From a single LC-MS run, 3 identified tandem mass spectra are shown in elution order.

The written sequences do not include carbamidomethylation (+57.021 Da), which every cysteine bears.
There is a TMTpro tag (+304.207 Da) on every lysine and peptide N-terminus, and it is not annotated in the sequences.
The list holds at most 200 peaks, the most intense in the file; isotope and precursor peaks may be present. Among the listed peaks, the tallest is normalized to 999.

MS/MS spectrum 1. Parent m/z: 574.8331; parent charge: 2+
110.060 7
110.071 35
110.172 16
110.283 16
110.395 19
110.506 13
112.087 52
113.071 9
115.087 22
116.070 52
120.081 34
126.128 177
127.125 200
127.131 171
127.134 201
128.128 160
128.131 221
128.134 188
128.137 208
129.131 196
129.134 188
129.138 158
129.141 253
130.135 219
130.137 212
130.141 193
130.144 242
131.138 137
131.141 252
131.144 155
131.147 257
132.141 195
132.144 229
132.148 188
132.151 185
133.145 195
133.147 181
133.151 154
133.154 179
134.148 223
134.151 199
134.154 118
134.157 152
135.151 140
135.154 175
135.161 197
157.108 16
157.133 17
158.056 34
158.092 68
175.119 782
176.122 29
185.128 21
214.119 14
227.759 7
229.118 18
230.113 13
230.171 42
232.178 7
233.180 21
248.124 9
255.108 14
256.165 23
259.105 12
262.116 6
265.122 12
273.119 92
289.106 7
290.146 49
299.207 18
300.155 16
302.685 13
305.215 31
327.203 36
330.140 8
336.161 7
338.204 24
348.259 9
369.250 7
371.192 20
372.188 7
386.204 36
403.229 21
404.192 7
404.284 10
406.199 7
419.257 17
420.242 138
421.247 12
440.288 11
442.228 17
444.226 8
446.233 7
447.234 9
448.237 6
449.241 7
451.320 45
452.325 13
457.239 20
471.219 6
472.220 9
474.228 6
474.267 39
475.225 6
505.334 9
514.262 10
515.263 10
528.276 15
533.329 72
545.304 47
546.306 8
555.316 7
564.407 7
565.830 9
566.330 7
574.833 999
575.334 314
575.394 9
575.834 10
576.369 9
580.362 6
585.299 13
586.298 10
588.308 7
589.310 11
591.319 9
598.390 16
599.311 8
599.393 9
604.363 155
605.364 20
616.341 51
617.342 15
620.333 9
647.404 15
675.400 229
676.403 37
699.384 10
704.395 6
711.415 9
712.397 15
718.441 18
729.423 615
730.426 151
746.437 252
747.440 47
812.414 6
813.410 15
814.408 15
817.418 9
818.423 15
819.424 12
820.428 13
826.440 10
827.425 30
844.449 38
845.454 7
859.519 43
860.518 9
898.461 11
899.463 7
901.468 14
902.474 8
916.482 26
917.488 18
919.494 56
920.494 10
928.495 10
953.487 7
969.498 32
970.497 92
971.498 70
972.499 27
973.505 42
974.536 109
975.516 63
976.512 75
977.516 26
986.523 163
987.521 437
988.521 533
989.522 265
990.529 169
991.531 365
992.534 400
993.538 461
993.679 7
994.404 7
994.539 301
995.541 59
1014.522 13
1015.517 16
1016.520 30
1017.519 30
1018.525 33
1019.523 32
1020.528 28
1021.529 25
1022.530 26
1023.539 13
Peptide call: DLAAAIDR
Estimated probability: 0.99
Ion assignments: imm. R-NH3 (112.087), reporter (126.128), reporter (127.125), reporter (127.131), reporter (127.134), reporter (128.128), reporter (128.131), reporter (128.134), reporter (128.137), reporter (129.131), reporter (129.134), reporter (129.138), reporter (129.141), reporter (130.135), reporter (130.137), reporter (130.141), reporter (130.144), reporter (131.138), reporter (131.141), reporter (131.144), reporter (131.147), reporter (132.141), reporter (132.144), reporter (132.148), reporter (132.151), reporter (133.145), reporter (133.147), reporter (133.151), reporter (133.154), reporter (134.148), reporter (134.151), reporter (134.154), reporter (134.157), reporter (135.151), reporter (135.154), reporter (135.161), y1-H2O (157.108), internal LA-CO (157.133), y1-NH3 (158.092), y1 (175.119), y1 isotope (176.122), internal LA (185.128), internal AAA (214.119), internal ID (229.118), internal LAA (256.165), y2-NH3 (273.119), y2 (290.146), internal AID (300.155), cleaved tag (305.215), internal LAAA (327.203), internal AAID (371.192), y3-NH3 (386.204), y3 (403.229), b1 (420.242), b1 isotope (421.247), y4-NH3 (457.239), y4 (474.267), a2 (505.334), y5-NH3 (528.276), b2 (533.329), y5 (545.304), y5 isotope (546.306), parent-H2O^2+ (565.830), parent-H2O^2+ isotope (566.330), parent^2+ (574.833), parent^2+ isotope (575.334), parent^2+ 2nd isotope (575.834), y6-NH3 (599.311), b3 (604.363), b3 isotope (605.364), y6 (616.341), y6 isotope (617.342), a4 (647.404), b4 (675.400), b4 isotope (676.403), y7-H2O (711.415), y7-NH3 (712.397), a5 (718.441), y7 (729.423), y7 isotope (730.426), b5 (746.437), b5 isotope (747.440), b6 (859.519), b6 isotope (860.518)

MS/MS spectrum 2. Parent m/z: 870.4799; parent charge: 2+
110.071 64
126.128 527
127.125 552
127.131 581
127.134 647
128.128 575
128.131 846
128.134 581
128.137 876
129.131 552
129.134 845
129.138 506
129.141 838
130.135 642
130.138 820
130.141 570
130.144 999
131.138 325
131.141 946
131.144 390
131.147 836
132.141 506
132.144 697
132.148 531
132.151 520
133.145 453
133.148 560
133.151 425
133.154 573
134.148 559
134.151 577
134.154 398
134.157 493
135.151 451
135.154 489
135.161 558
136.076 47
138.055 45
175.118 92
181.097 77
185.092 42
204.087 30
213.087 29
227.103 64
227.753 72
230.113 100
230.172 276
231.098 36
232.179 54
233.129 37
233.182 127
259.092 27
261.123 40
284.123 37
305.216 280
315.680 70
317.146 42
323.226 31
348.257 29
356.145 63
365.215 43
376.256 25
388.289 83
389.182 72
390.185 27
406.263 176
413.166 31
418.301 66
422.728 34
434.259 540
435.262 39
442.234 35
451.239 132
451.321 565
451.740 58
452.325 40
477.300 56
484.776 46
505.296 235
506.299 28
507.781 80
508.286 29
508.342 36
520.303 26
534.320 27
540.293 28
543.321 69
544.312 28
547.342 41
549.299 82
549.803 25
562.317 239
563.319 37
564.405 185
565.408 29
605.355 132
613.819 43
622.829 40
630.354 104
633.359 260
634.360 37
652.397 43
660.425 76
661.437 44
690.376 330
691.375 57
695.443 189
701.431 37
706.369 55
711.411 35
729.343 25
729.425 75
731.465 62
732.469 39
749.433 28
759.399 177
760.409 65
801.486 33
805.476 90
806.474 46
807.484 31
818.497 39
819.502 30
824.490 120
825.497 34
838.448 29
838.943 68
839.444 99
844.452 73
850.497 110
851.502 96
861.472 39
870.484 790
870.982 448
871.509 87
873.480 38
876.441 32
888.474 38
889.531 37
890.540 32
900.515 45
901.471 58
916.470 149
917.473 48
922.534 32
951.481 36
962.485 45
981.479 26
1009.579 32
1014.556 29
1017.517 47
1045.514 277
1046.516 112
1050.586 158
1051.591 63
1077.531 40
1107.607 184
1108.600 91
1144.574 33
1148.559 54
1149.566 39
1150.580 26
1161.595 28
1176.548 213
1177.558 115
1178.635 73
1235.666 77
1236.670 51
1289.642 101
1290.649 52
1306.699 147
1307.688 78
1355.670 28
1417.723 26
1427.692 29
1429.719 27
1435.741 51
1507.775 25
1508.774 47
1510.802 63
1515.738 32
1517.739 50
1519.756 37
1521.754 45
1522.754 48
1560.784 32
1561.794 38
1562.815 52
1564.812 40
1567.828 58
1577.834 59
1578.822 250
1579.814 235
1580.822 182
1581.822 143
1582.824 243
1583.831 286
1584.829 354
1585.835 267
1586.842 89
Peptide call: EAGAGPEEMLK
Estimated probability: 0.99
Ion assignments: reporter (126.128), reporter (127.125), reporter (127.131), reporter (127.134), reporter (128.128), reporter (128.131), reporter (128.134), reporter (128.137), reporter (129.131), reporter (129.134), reporter (129.138), reporter (129.141), reporter (130.135), reporter (130.138), reporter (130.141), reporter (130.144), reporter (131.138), reporter (131.141), reporter (131.144), reporter (131.147), reporter (132.141), reporter (132.144), reporter (132.148), reporter (132.151), reporter (133.145), reporter (133.148), reporter (133.151), reporter (133.154), reporter (134.148), reporter (134.151), reporter (134.154), reporter (134.157), reporter (135.151), reporter (135.154), reporter (135.161), internal PE (227.103), internal EE-CO (231.098), internal EE (259.092), internal GPE (284.123), cleaved tag (305.216), internal PEE (356.145), a1 (406.263), internal GPEE (413.166), b1 (434.259), b1 isotope (435.262), y1 (451.321), y1 isotope (452.325), a2 (477.300), b2 (505.296), b2 isotope (506.299), a3 (534.320), b3-H2O (544.312), b3 (562.317), b3 isotope (563.319), y2 (564.405), y2 isotope (565.408), b4 (633.359), b4 isotope (634.360), b5 (690.376), b5 isotope (691.375), y3 (695.443), y4-H2O (806.474), y4-H2O isotope (807.484), y4 (824.490), y4 isotope (825.497), parent-H2O^2+ (861.472), parent^2+ (870.484), parent^2+ isotope (870.982), a7 (888.474), b7 (916.470), b7 isotope (917.473), a8 (1017.517), b8 (1045.514), b8 isotope (1046.516), y6 (1050.586), y6 isotope (1051.591), y7 (1107.607), a9 (1148.559), a9 isotope (1149.566), a9 2nd isotope (1150.580), b9 (1176.548), b9 isotope (1177.558), y8 (1178.635), y9 (1235.666), y9 isotope (1236.670), b10 (1289.642), b10 isotope (1290.649), y10 (1306.699)

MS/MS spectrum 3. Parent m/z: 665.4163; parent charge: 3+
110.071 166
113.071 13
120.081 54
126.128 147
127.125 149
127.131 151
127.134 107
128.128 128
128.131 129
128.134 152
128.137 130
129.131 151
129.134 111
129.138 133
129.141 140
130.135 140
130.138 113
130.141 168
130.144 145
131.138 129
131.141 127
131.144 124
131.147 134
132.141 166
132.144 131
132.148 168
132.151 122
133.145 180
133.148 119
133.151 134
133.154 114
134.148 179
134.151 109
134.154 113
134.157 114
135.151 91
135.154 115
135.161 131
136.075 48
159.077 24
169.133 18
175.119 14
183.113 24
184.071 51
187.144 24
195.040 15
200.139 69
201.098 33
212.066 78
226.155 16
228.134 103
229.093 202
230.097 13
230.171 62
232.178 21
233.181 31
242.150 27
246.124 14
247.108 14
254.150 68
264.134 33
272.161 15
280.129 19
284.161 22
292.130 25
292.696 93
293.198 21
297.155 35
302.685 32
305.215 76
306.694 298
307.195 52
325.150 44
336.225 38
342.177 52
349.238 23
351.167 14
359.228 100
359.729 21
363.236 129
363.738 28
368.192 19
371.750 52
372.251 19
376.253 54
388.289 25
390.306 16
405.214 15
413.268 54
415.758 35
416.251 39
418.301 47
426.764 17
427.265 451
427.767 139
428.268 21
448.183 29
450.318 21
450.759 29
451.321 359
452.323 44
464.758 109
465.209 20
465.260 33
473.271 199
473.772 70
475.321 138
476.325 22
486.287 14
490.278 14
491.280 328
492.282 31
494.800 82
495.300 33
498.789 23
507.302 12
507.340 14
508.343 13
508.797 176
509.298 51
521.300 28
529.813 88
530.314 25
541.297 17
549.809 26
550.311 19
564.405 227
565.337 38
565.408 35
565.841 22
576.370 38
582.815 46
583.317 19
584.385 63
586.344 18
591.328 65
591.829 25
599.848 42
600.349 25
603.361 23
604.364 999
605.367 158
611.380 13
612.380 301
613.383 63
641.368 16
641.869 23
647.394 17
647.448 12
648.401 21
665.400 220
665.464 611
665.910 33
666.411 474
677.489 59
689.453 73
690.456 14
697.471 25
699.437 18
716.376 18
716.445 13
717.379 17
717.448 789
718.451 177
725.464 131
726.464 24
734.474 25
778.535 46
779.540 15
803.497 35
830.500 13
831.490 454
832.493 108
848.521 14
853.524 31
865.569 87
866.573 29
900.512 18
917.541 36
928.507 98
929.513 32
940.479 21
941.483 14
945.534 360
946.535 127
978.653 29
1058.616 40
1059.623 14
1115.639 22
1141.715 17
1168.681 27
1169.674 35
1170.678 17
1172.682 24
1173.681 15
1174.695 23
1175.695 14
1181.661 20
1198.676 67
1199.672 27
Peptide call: IGHIQYLSTIIK
Estimated probability: 0.99
Ion assignments: imm. H (110.071), reporter (126.128), reporter (127.125), reporter (127.131), reporter (127.134), reporter (128.128), reporter (128.131), reporter (128.134), reporter (128.137), reporter (129.131), reporter (129.134), reporter (129.138), reporter (129.141), reporter (130.135), reporter (130.138), reporter (130.141), reporter (130.144), reporter (131.138), reporter (131.141), reporter (131.144), reporter (131.147), reporter (132.141), reporter (132.144), reporter (132.148), reporter (132.151), reporter (133.145), reporter (133.148), reporter (133.151), reporter (133.154), reporter (134.148), reporter (134.151), reporter (134.154), reporter (134.157), reporter (135.151), reporter (135.154), reporter (135.161), imm. Y (136.075), cleaved tag (305.215), b3^2+ (306.694), b3^2+ isotope (307.195), b4^2+ (363.236), b4^2+ isotope (363.738), a1 (390.306), internal IQY (405.214), b1 (418.301), b5^2+ (427.265), b5^2+ isotope (427.767), b5^2+ 2nd isotope (428.268), y1 (451.321), y1 isotope (452.323), b2 (475.321), b2 isotope (476.325), b6^2+ (508.797), b6^2+ isotope (509.298), y2 (564.405), b7^2+ (565.337), y2 isotope (565.408), b7^2+ isotope (565.841), a3 (584.385), b8-H2O^2+ (599.848), b8-H2O^2+ isotope (600.349), b3 (612.380), b3 isotope (613.383), y3 (677.489), a4 (697.471), b4 (725.464), b4 isotope (726.464), y4 (778.535), y4 isotope (779.540), b5 (853.524), y5 (865.569), y5 isotope (866.573), y6 (978.653), y7 (1141.715)

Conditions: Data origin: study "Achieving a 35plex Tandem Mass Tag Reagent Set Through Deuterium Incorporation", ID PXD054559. Organism: Homo sapiens. The sample: material: cells. Proteolytic enzyme: trypsin. Fragmented by HCD.